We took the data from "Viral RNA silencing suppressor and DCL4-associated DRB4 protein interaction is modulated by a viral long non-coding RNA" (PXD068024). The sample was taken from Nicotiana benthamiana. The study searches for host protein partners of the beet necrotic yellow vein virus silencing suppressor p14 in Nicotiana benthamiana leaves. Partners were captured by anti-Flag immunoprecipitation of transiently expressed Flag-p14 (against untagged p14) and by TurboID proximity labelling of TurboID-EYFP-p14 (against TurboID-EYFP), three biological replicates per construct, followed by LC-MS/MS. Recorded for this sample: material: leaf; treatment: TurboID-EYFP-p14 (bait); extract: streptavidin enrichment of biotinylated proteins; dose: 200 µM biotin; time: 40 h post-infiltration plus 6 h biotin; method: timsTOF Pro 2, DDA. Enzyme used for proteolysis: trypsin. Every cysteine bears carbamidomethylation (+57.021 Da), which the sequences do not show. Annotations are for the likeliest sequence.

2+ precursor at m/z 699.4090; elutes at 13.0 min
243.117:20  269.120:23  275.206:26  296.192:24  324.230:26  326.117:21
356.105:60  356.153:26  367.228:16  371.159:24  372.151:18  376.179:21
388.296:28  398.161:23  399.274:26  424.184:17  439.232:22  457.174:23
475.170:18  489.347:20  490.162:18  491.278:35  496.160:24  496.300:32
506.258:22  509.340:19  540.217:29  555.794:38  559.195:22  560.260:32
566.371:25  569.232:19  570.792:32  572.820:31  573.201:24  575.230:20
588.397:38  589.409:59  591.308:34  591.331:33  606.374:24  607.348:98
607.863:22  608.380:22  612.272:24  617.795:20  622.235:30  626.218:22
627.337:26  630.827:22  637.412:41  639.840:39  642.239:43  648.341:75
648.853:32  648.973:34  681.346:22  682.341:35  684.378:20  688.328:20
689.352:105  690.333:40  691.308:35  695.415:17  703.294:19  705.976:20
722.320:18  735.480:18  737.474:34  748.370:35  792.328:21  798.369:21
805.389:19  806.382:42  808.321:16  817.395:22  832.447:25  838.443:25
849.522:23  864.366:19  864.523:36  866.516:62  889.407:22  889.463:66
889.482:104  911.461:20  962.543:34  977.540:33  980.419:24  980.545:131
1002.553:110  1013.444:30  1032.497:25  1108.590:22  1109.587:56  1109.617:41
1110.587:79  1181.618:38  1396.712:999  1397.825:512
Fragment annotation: {"832.447": "y10", "889.482": "y11 +G", "1002.553": "y12 +I", "509.340": "b5", "566.371": "b6 +G", "637.412": "b7 +A", "980.545": "b12", "962.543": "b12-18"}
Candidates:
* GKPIIGAGAGTGISAK, very likely, 90%
Monoisotopic mass: 1396.8038 Da; Precursor mass error: -0.3 ppm; Share of listed intensity explained: 10%; Bond coverage: 5 of 15; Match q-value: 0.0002; Observed mass: 1396.803 Da; Order not shown by the fragments: G1-I4, G8-G12, I13-K16